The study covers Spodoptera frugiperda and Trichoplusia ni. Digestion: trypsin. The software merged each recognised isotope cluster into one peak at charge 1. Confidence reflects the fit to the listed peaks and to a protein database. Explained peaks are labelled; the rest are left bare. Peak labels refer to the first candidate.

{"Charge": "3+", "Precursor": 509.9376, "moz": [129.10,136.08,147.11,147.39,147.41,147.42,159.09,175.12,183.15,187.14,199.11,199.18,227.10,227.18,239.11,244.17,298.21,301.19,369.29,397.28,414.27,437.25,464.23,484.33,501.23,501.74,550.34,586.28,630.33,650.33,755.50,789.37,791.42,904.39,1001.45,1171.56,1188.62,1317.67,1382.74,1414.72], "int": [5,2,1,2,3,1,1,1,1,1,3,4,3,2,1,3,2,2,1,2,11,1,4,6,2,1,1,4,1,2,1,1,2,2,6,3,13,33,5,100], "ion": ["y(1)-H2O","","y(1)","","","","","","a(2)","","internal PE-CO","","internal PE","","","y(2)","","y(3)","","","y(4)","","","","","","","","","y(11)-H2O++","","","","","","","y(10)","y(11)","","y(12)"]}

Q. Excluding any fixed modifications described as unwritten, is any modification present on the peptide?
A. Yes, as follows: carbamidomethylation on C4.

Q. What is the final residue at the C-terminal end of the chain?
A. Lysine (K)

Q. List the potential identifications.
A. LPEC[Carbamidomethyl]FVRPDLGPK
Conf.: 0.99

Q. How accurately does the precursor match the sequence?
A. The expected m/z is 509.9378, making the error -0.4 ppm.